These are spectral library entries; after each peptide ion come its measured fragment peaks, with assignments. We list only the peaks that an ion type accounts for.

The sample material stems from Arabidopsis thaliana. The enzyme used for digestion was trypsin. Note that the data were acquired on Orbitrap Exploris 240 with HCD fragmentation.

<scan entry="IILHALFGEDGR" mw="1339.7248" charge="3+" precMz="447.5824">
<Mz>864.425 793.382 680.302 548.354 533.233 501.247 476.213 435.274 364.235 347.168 322.186 239.164 232.141 227.175 199.181 175.120 120.081 110.071</Mz>
<ab>17.2 7.2 18.7 11.7 19.9 14.5 4.4 6.9 6.1 10.6 12.5 4.1 27.3 3.6 23.8 8.8 100.0 27.5</ab>
<assignment>"y8" "y7" "y6" "b5" "y5" "y9++" "y4" "internal ILHA" "internal ILH" "y3" "internal LHA" "b4++" "y2" "b2" "a2" "y1" "immonium F" "immonium H"</assignment>
</scan>
Chance of being right: 0.99

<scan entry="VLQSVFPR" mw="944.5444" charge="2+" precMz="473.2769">
<Mz>733.400 716.367 605.343 518.308 419.240 358.197 272.175 255.145 213.160 185.165 175.119 158.094 120.081</Mz>
<ab>48.8 9.9 34.7 11.6 9.2 16.7 15.8 8.9 13.5 50.9 44.9 9.9 100.0</ab>
<assignment>"y6" "y6-NH3" "y5" "y4" "y3" "y6-H2O++" "y2" "y2-NH3" "b2" "a2" "y1" "y1-NH3" "immonium F"</assignment>
</scan>
Chance of being right: 0.90